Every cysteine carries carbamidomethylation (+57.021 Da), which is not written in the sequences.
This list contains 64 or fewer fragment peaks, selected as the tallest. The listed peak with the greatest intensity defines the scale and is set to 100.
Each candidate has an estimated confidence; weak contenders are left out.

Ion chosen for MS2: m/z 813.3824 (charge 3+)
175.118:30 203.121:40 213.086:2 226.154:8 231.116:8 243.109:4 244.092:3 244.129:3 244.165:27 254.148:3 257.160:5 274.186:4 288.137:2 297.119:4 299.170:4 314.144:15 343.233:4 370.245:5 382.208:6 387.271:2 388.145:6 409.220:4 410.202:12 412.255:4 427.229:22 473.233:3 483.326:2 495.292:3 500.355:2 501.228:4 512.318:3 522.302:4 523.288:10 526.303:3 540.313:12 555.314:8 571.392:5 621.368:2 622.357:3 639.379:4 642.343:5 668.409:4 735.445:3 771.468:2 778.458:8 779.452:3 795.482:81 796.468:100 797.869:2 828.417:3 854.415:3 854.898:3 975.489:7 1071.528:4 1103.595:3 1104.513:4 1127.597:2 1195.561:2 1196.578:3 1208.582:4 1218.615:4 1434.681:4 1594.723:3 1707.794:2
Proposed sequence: MVGSQDILCSEN(+0.98)KFWSPDVPK
Conf.: confident
Other candidates: -
Modifications: deamidation on N12 | Elemental formula: C107H164N26O35S2 | Precursor error: -1.6 ppm | Matched intensity: 27% | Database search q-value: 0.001 | Residues whose order the peaks leave open: M1-V2, S4-I7, S10-E11, P17-D18, P20-K21
Assignments: a2 (203.12) | y2 (244.17) | y2-H2O (226.15) | b2 (231.12) | y5 (555.31) | y8 (975.49) | int GSQD (388.15) | y6 (642.34) | y3 (343.23) | y19 2+ (1104.51) | y10 (1218.62) | y12 (1434.68) | y7 (828.42) | y9 (1103.60) | y13 (1594.72) | y14 2+ (854.42) | int VGS (244.13) | y14 (1707.79) | b3 (288.14) | y13 2+ (797.87)

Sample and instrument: The proteins had been digested by trypsin.